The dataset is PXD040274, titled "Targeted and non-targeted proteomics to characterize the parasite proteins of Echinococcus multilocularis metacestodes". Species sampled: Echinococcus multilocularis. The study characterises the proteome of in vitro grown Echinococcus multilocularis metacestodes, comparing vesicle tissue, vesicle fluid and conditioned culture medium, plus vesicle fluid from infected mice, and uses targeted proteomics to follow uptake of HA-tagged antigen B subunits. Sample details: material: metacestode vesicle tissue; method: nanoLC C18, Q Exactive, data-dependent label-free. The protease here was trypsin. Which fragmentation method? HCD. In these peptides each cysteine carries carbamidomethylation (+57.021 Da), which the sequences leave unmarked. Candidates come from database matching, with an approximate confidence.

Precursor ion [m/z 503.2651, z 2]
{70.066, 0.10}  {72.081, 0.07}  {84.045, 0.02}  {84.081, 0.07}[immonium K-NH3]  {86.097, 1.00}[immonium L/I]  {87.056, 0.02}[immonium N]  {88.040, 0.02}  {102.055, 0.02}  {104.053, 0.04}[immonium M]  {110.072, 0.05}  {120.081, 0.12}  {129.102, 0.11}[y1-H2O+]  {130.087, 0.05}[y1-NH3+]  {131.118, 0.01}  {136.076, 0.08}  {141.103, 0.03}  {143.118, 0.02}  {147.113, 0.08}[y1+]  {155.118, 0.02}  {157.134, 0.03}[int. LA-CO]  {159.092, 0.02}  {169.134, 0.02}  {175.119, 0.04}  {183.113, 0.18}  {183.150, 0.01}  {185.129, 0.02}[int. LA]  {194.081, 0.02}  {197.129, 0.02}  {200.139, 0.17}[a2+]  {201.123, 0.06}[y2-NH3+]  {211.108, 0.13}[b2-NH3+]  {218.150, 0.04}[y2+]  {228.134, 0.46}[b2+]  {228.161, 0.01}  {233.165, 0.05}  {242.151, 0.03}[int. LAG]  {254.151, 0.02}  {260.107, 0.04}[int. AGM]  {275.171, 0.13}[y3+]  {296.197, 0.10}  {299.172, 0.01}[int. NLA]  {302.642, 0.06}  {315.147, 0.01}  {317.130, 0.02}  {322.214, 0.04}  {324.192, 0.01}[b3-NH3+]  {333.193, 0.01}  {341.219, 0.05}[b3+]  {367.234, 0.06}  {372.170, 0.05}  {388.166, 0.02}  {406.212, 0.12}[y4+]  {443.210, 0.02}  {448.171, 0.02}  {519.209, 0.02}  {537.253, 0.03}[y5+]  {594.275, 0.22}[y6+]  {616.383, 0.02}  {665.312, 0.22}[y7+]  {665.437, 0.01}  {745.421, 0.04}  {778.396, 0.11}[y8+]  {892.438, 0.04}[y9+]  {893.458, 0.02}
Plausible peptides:
1. LNLAGMMGAK: 99%
Mods: none | Matched intensity: 69% | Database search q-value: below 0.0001 | Species: Echinococcus multilocularis | Observed mass: 1004.516 Da | Residues whose order the peaks leave open: none